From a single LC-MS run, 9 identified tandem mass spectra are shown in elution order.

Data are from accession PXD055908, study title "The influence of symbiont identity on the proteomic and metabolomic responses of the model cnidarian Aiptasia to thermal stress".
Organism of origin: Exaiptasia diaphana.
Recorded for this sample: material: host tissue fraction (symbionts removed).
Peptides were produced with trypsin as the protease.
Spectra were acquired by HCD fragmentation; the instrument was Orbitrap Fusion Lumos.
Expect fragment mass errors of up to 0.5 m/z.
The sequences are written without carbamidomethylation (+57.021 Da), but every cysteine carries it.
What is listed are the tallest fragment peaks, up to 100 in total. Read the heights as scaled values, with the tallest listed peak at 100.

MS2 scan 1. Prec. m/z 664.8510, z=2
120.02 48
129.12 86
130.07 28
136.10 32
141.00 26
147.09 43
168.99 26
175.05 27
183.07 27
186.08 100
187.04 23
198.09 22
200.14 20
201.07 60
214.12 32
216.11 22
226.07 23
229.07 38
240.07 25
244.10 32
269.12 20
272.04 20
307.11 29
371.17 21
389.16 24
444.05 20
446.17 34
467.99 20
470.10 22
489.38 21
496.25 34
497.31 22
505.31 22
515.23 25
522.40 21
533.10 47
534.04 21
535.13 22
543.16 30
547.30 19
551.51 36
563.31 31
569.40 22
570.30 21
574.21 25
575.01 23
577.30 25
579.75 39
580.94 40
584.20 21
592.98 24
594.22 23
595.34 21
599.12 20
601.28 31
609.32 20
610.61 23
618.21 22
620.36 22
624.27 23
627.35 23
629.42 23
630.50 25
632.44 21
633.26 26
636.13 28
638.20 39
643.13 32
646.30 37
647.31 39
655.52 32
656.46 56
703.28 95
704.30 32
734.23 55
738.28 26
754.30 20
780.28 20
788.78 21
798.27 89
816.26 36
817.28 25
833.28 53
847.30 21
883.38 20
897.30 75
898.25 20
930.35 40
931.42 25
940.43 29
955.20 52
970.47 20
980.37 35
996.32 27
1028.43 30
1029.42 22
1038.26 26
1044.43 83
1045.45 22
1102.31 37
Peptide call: ANVNNLGLSGNQK
ID confidence: 0.99
PTMs: none
Formula: C54H93N19O20
Explained intensity: 24%
Labelled peaks:
| m/z | ion |
|---|---|
| 147.09 | y(1) |
| 168.99 | b(2)-NH3 |
| 186.08 | b(2) |
| 371.17 | a(4) or y(3)-H2O |
| 389.16 | y(3) |
| 446.17 | y(4) |
| 533.10 | y(5) |
| 534.04 | y(5) 13C |
| 646.30 | y(6) |
| 655.52 | precursor-H2O^2 |
| 703.28 | y(7) |
| 704.30 | y(7) 13C |
| 816.26 | y(8) |
| 883.38 | b(9) |
| 930.35 | y(9) |
| 931.42 | y(9) 13C |
| 940.43 | b(10) |
| 1044.43 | y(10) |
| 1045.45 | y(10) 13C |

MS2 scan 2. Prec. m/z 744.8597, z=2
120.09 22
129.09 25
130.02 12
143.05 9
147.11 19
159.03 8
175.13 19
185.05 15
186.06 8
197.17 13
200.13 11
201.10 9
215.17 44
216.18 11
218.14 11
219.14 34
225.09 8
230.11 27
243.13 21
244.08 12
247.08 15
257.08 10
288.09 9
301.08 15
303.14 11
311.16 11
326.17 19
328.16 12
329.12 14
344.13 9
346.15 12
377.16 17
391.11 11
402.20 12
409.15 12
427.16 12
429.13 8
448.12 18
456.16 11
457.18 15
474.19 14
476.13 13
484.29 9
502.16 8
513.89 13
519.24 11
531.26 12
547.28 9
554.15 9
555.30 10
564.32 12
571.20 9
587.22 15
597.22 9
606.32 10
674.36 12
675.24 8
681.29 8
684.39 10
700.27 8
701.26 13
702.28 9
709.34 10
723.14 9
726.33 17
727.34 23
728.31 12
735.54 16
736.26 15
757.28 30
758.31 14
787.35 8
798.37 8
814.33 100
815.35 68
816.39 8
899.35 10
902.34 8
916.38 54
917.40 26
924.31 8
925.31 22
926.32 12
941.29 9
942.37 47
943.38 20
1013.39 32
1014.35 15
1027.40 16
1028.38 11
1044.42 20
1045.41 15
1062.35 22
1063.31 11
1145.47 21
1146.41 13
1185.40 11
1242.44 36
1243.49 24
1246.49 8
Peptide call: QGAAVCDLGAENGVK
ID confidence: 0.99
PTMs: only the fixed ones
Formula: C60H101N19O23S
Explained intensity: 13%
Labelled peaks:
| m/z | ion |
|---|---|
| 129.09 | y(1)-H2O |
| 147.11 | y(1) |
| 186.06 | b(2) |
| 257.08 | b(3) |
| 303.14 | y(3) |
| 311.16 | b(4)-NH3 |
| 328.16 | b(4) |
| 409.15 | b(5)-H2O |
| 427.16 | b(5) |
| 587.22 | b(6) |
| 674.36 | y(7) |
| 902.34 | y(9) |
| 1044.42 | y(10)-H2O or a(11) |
| 1062.35 | y(10) |
| 1063.31 | y(10) 13C |

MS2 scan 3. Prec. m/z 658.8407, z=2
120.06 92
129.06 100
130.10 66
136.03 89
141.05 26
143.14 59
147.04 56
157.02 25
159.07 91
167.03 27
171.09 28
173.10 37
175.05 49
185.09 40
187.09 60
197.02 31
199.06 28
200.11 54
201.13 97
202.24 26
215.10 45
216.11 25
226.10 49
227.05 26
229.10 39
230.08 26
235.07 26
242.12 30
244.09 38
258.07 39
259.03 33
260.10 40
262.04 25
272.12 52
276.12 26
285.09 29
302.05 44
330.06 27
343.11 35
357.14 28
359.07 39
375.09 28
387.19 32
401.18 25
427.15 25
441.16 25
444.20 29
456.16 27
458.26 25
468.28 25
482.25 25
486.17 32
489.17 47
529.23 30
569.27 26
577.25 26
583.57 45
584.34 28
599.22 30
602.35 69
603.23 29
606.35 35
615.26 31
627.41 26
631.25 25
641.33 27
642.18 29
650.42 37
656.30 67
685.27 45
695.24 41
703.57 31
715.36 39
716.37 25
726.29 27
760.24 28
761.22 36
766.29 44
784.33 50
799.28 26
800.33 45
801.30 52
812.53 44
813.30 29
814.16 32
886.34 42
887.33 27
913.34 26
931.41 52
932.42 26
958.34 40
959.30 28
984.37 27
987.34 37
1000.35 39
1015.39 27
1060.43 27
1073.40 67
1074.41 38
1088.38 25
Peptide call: GSVDDQIINDLK
ID confidence: 0.90
PTMs: none
Formula: C55H93N15O22
Explained intensity: 21%
Labelled peaks:
| m/z | ion |
|---|---|
| 129.06 | y(1)-H2O |
| 147.04 | y(1) |
| 226.10 | b(3)-H2O |
| 242.12 | y(2)-H2O |
| 244.09 | b(3) |
| 260.10 | y(2) |
| 357.14 | y(3)-H2O |
| 359.07 | b(4) |
| 375.09 | y(3) |
| 456.16 | b(5)-H2O |
| 489.17 | y(4) |
| 602.35 | y(5) |
| 603.23 | y(5) 13C |
| 715.36 | y(6) |
| 958.34 | y(8) |
| 959.30 | y(8) 13C |
| 1073.40 | y(9) |
| 1074.41 | y(9) 13C |

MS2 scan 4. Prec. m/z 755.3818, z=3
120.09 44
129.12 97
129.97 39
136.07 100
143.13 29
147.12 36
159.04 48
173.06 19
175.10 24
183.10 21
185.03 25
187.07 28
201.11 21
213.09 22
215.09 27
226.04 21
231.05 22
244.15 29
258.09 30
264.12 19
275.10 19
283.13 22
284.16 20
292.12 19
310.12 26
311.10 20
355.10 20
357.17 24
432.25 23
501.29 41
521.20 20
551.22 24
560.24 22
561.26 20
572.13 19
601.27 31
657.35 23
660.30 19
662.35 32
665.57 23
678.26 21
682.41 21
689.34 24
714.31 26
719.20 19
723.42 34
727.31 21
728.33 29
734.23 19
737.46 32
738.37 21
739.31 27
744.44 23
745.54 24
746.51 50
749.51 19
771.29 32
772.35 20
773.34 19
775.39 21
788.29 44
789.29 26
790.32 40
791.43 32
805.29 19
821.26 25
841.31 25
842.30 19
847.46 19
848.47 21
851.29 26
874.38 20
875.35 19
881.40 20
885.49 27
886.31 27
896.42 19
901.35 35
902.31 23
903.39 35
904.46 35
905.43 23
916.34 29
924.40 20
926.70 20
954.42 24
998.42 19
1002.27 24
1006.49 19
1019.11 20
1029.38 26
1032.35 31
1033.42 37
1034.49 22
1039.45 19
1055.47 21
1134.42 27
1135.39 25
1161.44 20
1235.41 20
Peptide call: VDSDKDGAITTEELTEWVKK
ID confidence: 0.99
PTMs: none
Formula: C98H158N24O37
Explained intensity: 21%
Labelled peaks:
| m/z | ion |
|---|---|
| 147.12 | y(1) |
| 159.04 | immonium W |
| 187.07 | a(2) |
| 215.09 | b(2) |
| 258.09 | y(2)-NH3 |
| 275.10 | y(2) |
| 357.17 | y(3)-NH3 |
| 560.24 | y(4) |
| 682.41 | y(11)^2 |
| 689.34 | y(5) |
| 739.31 | y(12)^2 |
| 749.51 | precursor-H2O^3 |
| 788.29 | b(8) or b(15)^2 |
| 790.32 | y(6) |
| 901.35 | b(9) |
| 902.31 | b(9) 13C |
| 903.39 | y(7) |
| 924.40 | y(16)^2 |
| 1032.35 | y(8) |
| 1161.44 | y(9) |

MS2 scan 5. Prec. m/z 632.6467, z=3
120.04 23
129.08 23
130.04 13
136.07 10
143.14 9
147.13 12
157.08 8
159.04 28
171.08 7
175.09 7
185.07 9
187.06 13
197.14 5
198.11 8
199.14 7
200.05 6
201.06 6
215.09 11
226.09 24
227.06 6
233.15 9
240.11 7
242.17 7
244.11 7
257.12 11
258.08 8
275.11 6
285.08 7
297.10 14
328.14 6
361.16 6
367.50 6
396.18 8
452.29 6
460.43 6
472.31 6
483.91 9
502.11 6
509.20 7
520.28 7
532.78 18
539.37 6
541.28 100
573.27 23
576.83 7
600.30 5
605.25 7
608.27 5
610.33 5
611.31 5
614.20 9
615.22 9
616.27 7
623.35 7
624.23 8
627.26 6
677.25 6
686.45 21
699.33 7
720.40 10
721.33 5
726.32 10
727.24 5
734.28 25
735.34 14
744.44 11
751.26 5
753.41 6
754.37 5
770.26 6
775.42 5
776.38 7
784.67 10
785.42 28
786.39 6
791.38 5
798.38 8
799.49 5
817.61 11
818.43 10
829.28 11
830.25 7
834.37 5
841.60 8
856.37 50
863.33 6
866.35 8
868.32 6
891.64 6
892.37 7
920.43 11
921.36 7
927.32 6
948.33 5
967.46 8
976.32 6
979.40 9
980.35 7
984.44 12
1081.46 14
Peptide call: (+42.01)-ATLEKEDFWGCELKK
ID confidence: 0.99
PTMs: acetylation on the N-terminus
Formula: C85H130N20O27S
Explained intensity: 22%
Labelled peaks:
| m/z | ion |
|---|---|
| 120.04 | immonium F |
| 129.08 | y(1)-H2O |
| 147.13 | y(1) |
| 159.04 | immonium W |
| 187.06 | a(2) |
| 215.09 | b(2) |
| 257.12 | y(2)-H2O |
| 275.11 | y(2) |
| 328.14 | b(3) |
| 610.33 | b(10)^2 |
| 677.25 | y(5) |
| 720.40 | y(11)^2 |
| 734.28 | y(6) |
| 735.34 | y(6) 13C |
| 829.28 | b(7) |
| 830.25 | b(7) 13C |
| 920.43 | y(7) |
| 921.36 | y(7) 13C |

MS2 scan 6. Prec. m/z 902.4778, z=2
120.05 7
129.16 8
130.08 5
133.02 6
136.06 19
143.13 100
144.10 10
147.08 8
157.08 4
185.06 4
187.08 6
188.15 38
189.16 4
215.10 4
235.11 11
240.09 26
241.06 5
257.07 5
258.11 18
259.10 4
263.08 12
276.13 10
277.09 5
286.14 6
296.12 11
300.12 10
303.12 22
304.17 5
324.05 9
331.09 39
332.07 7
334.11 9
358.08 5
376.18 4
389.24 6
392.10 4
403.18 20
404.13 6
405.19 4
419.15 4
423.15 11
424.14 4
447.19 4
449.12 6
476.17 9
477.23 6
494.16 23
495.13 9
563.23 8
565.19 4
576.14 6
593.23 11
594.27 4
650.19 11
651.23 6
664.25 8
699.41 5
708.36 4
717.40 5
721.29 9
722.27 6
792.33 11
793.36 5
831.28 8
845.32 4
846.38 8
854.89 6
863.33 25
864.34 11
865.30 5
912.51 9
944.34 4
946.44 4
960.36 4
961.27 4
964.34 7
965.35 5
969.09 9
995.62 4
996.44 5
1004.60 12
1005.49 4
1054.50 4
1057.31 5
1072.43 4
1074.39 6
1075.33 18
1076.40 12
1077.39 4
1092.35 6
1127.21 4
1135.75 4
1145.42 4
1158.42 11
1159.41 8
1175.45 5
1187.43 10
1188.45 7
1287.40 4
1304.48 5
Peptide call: TLSTTIDQINLQAETR
ID confidence: 0.90
PTMs: none
Formula: C75H130N22O29
Explained intensity: 13%
Labelled peaks:
| m/z | ion |
|---|---|
| 157.08 | y(1)-H2O |
| 187.08 | a(2) |
| 215.10 | b(2) |
| 258.11 | y(2)-H2O |
| 276.13 | y(2) |
| 403.18 | b(4) |
| 404.13 | b(4) 13C |
| 476.17 | y(4) |
| 699.41 | y(6)-H2O |
| 717.40 | y(6) |
| 831.28 | y(7) |
| 1054.50 | y(9)-H2O |
| 1072.43 | y(9) |
| 1187.43 | y(10) |
| 1188.45 | y(10) 13C |

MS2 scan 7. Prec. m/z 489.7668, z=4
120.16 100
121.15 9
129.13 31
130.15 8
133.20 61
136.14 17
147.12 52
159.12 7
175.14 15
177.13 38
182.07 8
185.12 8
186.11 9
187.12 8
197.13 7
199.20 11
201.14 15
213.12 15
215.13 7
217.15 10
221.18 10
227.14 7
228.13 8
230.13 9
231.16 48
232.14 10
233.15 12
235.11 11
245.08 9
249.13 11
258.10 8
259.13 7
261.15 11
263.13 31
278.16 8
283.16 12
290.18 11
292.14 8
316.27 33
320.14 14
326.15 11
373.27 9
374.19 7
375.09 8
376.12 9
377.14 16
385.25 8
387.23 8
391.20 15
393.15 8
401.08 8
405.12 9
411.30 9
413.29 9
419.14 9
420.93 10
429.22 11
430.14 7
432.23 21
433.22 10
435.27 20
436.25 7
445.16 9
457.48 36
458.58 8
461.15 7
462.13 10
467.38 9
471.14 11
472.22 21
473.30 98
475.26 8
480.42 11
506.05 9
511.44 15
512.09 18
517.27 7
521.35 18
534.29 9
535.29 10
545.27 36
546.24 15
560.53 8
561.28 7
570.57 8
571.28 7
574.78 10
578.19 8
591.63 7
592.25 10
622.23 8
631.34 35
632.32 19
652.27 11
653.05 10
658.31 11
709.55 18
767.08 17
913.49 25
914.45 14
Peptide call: EFFDNYVKPGKPVLFR
ID confidence: 0.99
PTMs: none
Formula: C95H138N22O23
Explained intensity: 33%
Labelled peaks:
| m/z | ion |
|---|---|
| 120.16 | immonium F |
| 136.14 | immonium Y |
| 175.14 | y(1) |
| 249.13 | a(2) |
| 316.27 | y(5)^2 |
| 435.27 | y(3) |
| 436.25 | y(3) 13C |
| 457.48 | y(8)^2 |
| 473.30 | y(12)^3 |
| 517.27 | y(4)-NH3 |
| 521.35 | y(9)^2 |
| 534.29 | y(4) |
| 631.34 | y(5) |
| 632.32 | y(5) 13C |
| 652.27 | y(11)^2 |
| 709.55 | y(12)^2 |
| 767.08 | y(13)^2 |
| 913.49 | y(8) |
| 914.45 | y(8) 13C |

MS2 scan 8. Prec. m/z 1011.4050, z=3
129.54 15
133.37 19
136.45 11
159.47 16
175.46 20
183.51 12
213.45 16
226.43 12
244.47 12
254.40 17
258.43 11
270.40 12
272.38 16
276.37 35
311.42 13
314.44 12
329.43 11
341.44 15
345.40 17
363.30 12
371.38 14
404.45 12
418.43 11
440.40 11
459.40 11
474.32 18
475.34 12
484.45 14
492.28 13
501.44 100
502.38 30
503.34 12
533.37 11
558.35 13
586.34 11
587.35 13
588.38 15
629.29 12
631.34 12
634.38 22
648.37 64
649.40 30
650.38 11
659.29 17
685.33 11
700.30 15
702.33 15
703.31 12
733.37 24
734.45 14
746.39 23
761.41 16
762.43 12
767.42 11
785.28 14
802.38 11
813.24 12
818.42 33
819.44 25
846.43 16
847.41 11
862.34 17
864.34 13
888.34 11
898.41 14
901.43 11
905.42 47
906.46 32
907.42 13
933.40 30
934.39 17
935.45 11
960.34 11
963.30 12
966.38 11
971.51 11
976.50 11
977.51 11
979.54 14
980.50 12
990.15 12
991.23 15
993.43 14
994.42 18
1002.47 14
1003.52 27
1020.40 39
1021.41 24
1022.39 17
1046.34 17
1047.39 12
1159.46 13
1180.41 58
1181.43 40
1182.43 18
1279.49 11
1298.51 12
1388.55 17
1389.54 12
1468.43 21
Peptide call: DCSEPLCCGASCSGPDVCDSGIFPGATR
ID confidence: 0.99
PTMs: only the fixed ones
Formula: C119H186N36O47S5
Explained intensity: 39%
Labelled peaks:
| m/z | ion |
|---|---|
| 276.37 | y(2) |
| 363.30 | b(3) |
| 404.45 | y(4) |
| 492.28 | b(4) |
| 501.44 | y(5) |
| 502.38 | y(5) 13C |
| 648.37 | y(6) |
| 649.40 | y(6) 13C |
| 702.33 | b(6) |
| 746.39 | y(14)^2 |
| 761.41 | y(7) |
| 818.42 | y(8) or y(16)^2 |
| 862.34 | b(7) |
| 898.41 | y(17)^2 |
| 905.42 | y(9) |
| 906.46 | y(9) 13C |
| 1003.52 | y(10)-NH3 |
| 1020.40 | y(10) |
| 1021.41 | y(10) 13C |
| 1180.41 | y(11) |
| 1181.43 | y(11) 13C |
| 1279.49 | y(12) |

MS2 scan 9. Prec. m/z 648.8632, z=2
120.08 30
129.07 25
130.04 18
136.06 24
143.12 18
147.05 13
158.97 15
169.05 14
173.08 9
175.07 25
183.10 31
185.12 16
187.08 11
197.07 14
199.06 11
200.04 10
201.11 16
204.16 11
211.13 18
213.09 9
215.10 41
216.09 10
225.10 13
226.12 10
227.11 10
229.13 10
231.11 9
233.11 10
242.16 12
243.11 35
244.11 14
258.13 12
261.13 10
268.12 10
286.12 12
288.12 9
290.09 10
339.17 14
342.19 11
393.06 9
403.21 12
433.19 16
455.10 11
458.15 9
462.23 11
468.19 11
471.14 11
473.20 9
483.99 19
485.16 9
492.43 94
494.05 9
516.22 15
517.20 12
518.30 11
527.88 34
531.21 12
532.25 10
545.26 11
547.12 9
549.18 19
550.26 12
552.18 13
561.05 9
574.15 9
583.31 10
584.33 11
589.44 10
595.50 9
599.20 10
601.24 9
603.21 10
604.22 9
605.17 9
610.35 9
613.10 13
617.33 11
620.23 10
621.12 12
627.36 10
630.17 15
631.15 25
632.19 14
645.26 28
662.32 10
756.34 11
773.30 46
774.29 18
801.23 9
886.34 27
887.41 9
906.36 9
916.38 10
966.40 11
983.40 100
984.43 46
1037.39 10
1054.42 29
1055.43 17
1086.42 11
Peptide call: ELAPLQELIDR
ID confidence: 0.99
PTMs: none
Formula: C57H97N15O19
Explained intensity: 38%
Labelled peaks:
| m/z | ion |
|---|---|
| 175.07 | y(1) |
| 215.10 | a(2) |
| 225.10 | b(2)-H2O |
| 243.11 | b(2) |
| 286.12 | a(3) |
| 290.09 | y(2) |
| 393.06 | b(4)-H2O |
| 403.21 | y(3) |
| 492.43 | y(8)^2 |
| 516.22 | y(4) |
| 527.88 | y(9)^2 |
| 645.26 | y(5) |
| 773.30 | y(6) |
| 774.29 | y(6) 13C |
| 886.34 | y(7) |
| 887.41 | y(7) 13C |
| 983.40 | y(8) |
| 984.43 | y(8) 13C |
| 1054.42 | y(9) |
| 1055.43 | y(9) 13C |